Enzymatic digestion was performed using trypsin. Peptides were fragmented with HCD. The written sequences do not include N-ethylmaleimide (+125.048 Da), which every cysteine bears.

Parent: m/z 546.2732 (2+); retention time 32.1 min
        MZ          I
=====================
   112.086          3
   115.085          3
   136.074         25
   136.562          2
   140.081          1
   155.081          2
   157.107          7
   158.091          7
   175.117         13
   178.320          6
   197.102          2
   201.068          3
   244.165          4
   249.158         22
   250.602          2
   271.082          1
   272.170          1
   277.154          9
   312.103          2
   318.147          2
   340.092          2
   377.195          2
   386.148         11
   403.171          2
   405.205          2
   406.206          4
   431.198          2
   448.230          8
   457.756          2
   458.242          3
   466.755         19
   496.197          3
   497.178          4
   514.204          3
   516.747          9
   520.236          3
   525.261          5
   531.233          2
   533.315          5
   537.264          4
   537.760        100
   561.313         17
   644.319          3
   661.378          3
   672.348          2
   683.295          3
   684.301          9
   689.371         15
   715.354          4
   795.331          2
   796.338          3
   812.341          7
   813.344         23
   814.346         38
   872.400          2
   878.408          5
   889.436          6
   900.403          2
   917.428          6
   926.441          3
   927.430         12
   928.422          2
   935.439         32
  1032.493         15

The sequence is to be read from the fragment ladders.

Given a precursor m/z of 546.2732 and a charge of 2+, the neutral mass equals 1090.532 Da.

The y series is read from the C-terminus and starts from water plus a proton (19.018):
y1 175.117: +156.099 = R
y2 403.171: +228.054 = C(+125.05)
y3 531.233: +128.062 = Q
y4 644.319: +113.086 = L/I
y5 715.354: +71.035 = A
y7 935.439: +220.085 = a gap (could be G + Y, in either order)
From the final y ion to the full peptide (MH+): 156.10 = R

From a start of one proton (1.007), the b ions read from the N-terminal end:
b? 377.195: +376.188 = a gap, left open
b? 448.230: +71.035 = A
b? 561.313: +113.083 = L/I
b? 689.371: +128.058 = Q
b? 917.428: +228.057 = C(+125.05)
Between the last b ion and the whole peptide (MH+ - H2O): 156.10 = R

What the steps support is R[220.085 Da]ALQCR; they leave the rest open. I and L are not distinguished.

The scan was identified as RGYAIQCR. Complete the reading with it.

- GY: calculated 220.085, observed 220.085
Whole peptide: calculated 1090.534 Da, measured 1090.532.

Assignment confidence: very high
Ions assigned:
175.117: y1+ +R
403.171: y2+ +C
531.233: y3+ +Q
644.319: y4+ +I
715.354: y5+ +A
935.439: y7+ +GY
377.195: b3+ +RGY
448.230: b4+ +A
561.313: b5+ +I
689.371: b6+ +Q
917.428: b7+ +C
157.107: y1-H2O+
158.091: y1-NH3+
386.148: y2-NH3+
514.204: y3-NH3+
197.102: b2-NH3+
431.198: b4-NH3+
672.348: b6-NH3+
900.403: b7-NH3+
533.315: a5+
661.378: a6+
889.436: a7+
537.264: p-H2O++
537.760: p-NH3++
112.086: immonium R-NH3
136.074: immonium Y